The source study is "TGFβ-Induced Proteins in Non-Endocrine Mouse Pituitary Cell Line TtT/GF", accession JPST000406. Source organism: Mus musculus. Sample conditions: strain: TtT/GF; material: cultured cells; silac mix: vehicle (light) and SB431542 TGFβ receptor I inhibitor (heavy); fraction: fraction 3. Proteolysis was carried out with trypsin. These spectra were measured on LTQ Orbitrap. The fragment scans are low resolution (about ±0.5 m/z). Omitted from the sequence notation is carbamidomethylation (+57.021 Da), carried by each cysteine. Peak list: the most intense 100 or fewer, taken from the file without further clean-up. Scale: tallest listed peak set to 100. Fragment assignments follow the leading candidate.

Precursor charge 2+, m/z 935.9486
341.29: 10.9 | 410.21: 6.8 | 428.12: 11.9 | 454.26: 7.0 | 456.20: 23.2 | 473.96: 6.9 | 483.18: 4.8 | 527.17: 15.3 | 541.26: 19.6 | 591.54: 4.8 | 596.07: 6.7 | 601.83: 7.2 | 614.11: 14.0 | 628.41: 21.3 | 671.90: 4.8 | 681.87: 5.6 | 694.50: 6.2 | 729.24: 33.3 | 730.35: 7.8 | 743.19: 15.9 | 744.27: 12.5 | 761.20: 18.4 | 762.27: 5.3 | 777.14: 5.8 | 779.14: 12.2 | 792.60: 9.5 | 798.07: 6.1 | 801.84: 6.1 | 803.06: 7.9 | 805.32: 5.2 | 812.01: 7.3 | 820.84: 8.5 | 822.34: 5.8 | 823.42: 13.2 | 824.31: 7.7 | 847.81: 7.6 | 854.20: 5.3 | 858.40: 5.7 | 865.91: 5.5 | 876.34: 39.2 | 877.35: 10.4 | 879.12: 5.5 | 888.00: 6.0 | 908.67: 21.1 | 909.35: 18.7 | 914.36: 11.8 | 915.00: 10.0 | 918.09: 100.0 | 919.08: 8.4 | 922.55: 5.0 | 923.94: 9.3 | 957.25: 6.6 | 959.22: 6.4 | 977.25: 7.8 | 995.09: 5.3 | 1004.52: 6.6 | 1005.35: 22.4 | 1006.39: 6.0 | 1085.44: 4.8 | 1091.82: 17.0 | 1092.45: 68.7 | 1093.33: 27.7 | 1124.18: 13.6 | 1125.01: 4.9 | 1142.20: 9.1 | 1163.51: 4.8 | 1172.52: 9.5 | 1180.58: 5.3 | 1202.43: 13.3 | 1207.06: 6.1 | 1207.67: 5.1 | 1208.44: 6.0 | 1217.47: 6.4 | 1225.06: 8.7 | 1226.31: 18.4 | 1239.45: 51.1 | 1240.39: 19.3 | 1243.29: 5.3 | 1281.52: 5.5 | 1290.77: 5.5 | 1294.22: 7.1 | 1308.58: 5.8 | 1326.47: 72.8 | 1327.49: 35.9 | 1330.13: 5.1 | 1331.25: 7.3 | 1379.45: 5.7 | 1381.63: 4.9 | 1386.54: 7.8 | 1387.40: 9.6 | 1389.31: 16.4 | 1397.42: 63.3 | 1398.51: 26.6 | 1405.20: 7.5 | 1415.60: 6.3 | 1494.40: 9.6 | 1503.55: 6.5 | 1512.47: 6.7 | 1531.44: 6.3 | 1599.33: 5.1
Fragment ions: [(454.26, "y4"), (473.96, "b4"), (527.17, "b5-H2O"), (541.26, "y5"), (614.11, "b6-H2O"), (628.41, "y6"), (729.24, "y7"), (730.35, "y7+i"), (761.20, "b7-H2O"), (762.27, "b7-H2O+i"), (779.14, "b7"), (820.84, "y15(2+)"), (858.40, "y8-H2O"), (876.34, "y8"), (877.35, "y8+i"), (977.25, "b9-H2O"), (1005.35, "y9"), (1006.39, "y9+i"), (1092.45, "y10"), (1093.33, "y10+i"), (1142.20, "b10"), (1239.45, "y11"), (1240.39, "y11+i"), (1243.29, "b11"), (1308.58, "y12-H2O"), (1326.47, "y12"), (1327.49, "y12+i"), (1379.45, "y13-H2O"), (1397.42, "y13"), (1398.51, "y13+i"), (1512.47, "b14-H2O")]
Proposed peptide: ETGWASFSEFTSSLSTK[+6.0201]
Probability correct: 0.99
Mods: a heavy SILAC label on K17
Molecular formula: C77[13C]6H121N19O30
Error: +5.3 ppm
Bonds covered: 11 of 16
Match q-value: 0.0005
Protein match: Serine/threonine-protein phosphatase 6 regulatory subunit 3 (Ppp6r3, Q922D4)
Position in protein: 688-704
Species: Mus musculus
Precursor neutral mass: 1869.883 Da